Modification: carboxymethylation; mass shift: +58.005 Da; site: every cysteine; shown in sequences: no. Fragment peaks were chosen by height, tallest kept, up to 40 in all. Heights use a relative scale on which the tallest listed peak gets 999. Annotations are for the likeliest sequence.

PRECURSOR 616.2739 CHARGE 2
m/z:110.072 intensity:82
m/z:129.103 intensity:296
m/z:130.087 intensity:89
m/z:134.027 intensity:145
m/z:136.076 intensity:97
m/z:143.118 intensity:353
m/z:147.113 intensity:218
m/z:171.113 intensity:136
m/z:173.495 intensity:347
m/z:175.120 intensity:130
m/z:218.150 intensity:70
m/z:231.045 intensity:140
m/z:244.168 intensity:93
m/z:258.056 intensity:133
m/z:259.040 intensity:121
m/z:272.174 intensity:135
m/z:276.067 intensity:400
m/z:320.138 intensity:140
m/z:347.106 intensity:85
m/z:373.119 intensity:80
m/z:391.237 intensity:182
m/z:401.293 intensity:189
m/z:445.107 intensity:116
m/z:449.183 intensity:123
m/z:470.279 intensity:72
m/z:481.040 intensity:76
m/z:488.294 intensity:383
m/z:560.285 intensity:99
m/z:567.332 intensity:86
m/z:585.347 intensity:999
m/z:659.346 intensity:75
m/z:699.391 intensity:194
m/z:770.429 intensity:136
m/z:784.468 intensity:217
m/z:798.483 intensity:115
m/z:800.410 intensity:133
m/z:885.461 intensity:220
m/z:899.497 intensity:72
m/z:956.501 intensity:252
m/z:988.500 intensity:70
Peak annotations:
585.347,y5
276.067,b2
488.294,y4
129.103,y1-H2O
956.501,y9
885.461,y8
147.113,y1
699.391,y6
391.237,y3
134.027,a1
770.429,y7
258.056,b2-H2O
259.040,b2-NH3
445.107,b4-NH3
130.087,y1-NH3
347.106,b3
470.279,y4-H2O
Best match: CNADANPPPFK 99%
Calculated monoisotopic mass: 1230.5339 Da; Precursor error: -0.5 ppm; Share of listed intensity explained: 57%; Backbone bonds with an ion: 8 of 10; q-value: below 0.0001; Protein's organism: Homo sapiens; Observed mass: 1230.533 Da; Order taken from the database: C1-N2, P9-F10

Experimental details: The sample derives from Homo sapiens. Protein cleavage by trypsin. Spectrometer: Orbitrap Fusion.